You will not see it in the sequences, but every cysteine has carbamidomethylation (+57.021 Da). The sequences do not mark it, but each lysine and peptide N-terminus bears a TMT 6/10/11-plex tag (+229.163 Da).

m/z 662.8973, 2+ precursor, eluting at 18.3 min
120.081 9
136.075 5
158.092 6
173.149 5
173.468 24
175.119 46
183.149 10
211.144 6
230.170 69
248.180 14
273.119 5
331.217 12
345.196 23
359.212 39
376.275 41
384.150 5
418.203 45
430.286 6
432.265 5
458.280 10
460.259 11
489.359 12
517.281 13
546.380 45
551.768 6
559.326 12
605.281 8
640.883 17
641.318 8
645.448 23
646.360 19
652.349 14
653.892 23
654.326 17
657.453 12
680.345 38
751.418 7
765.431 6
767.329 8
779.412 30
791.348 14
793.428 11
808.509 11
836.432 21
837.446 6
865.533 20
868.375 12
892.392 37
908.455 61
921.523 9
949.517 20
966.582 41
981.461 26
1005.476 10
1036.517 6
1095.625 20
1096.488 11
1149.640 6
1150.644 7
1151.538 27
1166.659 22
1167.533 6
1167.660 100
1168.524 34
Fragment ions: immonium Y at 136.075 | whole tag at 230.170 | a1+ at 331.217 | b1+ at 359.212 | y1+ at 376.275 | a2+ at 432.265 | b2+ at 460.259 | y2+ at 489.359 | b3+ at 517.281 | y3+ at 546.380 | y4+ at 645.448 | a4+ at 652.349 | prec-H2O++ at 653.892 | b4+ at 680.345 | a5+ at 751.418 | b5+ at 779.412 | y5+ at 808.509 | b6+ at 836.432 | y6+ at 865.533 | a7+ at 921.523 | b7+ at 949.517 | y7+ at 966.582
Rank 1: ETGYVGLK - firm, 99%
Theoretical neutral mass: 1323.7804 Da
Intensity explained: 41%
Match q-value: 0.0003
Taxon: Chaetomium thermophilum
Observed mass: 1323.780 Da
Further peaks fit a co-eluting peptide: DLTSFDQDR/2 at m/z 663.33, with y1+ at 175.119 | y3+ at 418.203 | b2+ at 458.280 | b3+ at 559.326 | b4+ at 646.360 | y6+ at 767.329 | b5+ at 793.428 | y7+ at 868.375 | b6+ at 908.455 | y8+ at 981.461 | b7+ at 1036.517 | b8+ at 1151.538

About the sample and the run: Organism: Thermochaetoides thermophila. Sample conditions: strain: CGMCC 3.17990; material: mycelium; medium: CCM medium; time: 3 days growth; temperature: 30, 50 and 55 °C mixed in one TMT set; fraction: 4. Digested with trypsin. Mass spectrometer: Q Exactive Plus. Fragmentation method: HCD.